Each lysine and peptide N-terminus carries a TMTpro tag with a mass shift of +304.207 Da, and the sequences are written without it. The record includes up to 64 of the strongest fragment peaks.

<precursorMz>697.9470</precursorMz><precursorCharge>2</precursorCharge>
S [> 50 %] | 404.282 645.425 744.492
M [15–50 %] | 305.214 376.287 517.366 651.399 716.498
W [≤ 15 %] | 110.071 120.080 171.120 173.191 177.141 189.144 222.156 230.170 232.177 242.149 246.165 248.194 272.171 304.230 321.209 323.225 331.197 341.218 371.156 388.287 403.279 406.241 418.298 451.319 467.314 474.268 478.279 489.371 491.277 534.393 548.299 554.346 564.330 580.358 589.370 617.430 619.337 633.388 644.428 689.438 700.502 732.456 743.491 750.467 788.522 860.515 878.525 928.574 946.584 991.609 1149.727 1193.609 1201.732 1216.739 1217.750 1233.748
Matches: {"VIQVP[Oxidation]SK": "about even"}
Measured neutral mass: 1393.879 Da
Annotated peaks: 451.319 -> y1; 651.399 -> y3; 750.467 -> y4; 878.525 -> y5; 991.609 -> y6; 404.282 -> b1; 517.366 -> b2; 645.425 -> b3; 744.492 -> b4; 633.388 -> y3-H2O; 732.456 -> y4-H2O; 860.515 -> y5-H2O; 376.287 -> a1; 489.371 -> a2; 617.430 -> a3; 716.498 -> a4; 689.438 -> precursor-NH3²⁺; 242.149 -> internal IQ; 341.218 -> internal IQV; 305.214 -> cleaved tag

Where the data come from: The sample originates from Mus musculus. Recorded for this sample: strain: C57BL/6J; genotype: wild type; mixed in run: ages 6, 15, 24 and 30 months. Digestion was done with trypsin. Spectra from Orbitrap Fusion Lumos.